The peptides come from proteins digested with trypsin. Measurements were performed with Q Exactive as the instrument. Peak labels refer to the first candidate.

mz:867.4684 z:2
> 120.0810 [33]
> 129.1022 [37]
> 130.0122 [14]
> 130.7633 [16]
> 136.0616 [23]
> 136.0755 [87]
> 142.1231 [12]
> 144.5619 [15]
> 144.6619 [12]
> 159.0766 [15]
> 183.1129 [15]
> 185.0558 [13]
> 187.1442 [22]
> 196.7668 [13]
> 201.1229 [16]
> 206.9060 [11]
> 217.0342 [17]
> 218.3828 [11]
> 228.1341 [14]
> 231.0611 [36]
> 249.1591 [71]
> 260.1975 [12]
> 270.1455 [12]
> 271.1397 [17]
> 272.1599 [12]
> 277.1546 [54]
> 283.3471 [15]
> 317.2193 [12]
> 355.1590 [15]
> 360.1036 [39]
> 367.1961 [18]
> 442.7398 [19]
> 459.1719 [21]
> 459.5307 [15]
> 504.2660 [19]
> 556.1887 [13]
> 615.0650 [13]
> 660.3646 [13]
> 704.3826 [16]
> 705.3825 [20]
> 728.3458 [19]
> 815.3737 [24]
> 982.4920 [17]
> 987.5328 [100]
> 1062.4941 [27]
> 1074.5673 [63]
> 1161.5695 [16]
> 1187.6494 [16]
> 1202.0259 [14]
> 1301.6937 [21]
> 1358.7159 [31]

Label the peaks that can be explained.
260.1975 [y2]; 504.2660 [y4]; 704.3826 [y6]; 987.5328 [y9]; 1074.5673 [y10]; 1187.6494 [y11]; 1301.6937 [y12]; 1358.7159 [y13]; 277.1546 [b2]; 660.3646 [b6]; 129.1022 [y1-H2O]; 249.1591 [a2]; 183.1129 [int(LS-H2O)]; 201.1229 [int(LS)]; 228.1341 [int(NL)]; 271.1397 [int(VGN)]; 136.0755 [imm. Y]

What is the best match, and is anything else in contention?
LYVGNLSPSVTVEDLK
Probability: 99%
Competing matches: none in contention

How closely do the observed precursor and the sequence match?
Calculated m/z 867.4696 implies an error of -1.4 ppm.